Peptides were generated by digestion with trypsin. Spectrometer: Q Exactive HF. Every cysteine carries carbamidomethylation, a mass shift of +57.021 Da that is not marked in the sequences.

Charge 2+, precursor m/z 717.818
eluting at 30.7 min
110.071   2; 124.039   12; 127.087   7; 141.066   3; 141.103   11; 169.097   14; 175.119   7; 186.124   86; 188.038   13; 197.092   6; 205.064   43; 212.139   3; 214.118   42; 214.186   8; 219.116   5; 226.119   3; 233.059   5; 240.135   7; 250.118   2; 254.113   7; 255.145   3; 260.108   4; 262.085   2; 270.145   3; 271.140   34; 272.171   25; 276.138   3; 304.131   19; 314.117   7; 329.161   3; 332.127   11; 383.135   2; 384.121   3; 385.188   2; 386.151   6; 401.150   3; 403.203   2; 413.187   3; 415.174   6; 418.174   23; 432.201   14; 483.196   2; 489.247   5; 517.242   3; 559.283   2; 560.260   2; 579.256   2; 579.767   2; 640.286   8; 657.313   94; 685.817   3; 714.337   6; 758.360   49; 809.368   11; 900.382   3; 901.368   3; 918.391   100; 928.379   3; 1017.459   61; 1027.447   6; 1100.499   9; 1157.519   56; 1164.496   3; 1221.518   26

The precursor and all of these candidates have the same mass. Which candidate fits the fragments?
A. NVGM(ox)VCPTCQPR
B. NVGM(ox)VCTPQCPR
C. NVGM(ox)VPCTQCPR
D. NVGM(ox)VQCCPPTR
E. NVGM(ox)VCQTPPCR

B fits best. For the b and y ions, the match counts are 12 for A, 14 for B, 12 for C, 9 for D and 12 for E.

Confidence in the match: 99%
Assigned peaks:
175.119  y1
272.171  y2
432.201  y3
560.260  y4
657.313  y5
758.360  y6
918.391  y7
1017.459  y8
1164.496  y9
1221.518  y10
214.118  b2
271.140  b3
418.174  b4
517.242  b5
255.145  y2-NH3
415.174  y3-NH3
640.286  y5-NH3
900.382  y7-H2O
901.368  y7-NH3
1100.499  y9-CH4SO
1157.519  y10-CH4SO
197.092  b2-NH3
254.113  b3-NH3
401.150  b4-NH3
186.124  a2
489.247  a5
685.817  precursor-CH4SO²⁺
205.064  int(GM(ox))
226.119  int(PQ)
260.108  int(VC)
262.085  int(CT)
304.131  int(VGM(ox))
386.151  int(PQC)
403.203  int(VGM(ox)V)